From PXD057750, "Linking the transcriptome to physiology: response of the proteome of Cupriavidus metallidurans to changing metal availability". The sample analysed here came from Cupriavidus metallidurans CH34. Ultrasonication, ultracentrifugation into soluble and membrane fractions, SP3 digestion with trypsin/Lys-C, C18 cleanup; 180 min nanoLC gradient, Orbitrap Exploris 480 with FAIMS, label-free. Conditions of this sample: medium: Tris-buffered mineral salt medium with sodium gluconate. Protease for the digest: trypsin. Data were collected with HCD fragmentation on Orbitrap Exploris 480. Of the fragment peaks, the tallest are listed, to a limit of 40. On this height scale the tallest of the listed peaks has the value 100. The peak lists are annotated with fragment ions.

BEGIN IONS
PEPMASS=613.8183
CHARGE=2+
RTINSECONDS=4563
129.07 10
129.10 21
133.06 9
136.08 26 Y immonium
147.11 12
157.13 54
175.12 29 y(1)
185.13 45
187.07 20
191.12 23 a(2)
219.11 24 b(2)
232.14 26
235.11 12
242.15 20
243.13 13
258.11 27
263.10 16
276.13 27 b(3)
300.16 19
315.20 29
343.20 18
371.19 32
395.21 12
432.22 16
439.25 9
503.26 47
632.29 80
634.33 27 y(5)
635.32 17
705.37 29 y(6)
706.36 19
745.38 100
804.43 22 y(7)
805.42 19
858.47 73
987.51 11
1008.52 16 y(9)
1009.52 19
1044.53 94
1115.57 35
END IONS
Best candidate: FAGFVAPAYQR - 99%
Calculated monoisotopic mass: 1225.6244 Da
Precursor mass error: -1.9 ppm
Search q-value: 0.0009
Taxon: Cupriavidus metallidurans
Precursor neutral mass: 1225.622 Da
Order not fixed by the main ion series: F1-A2, P7-Q10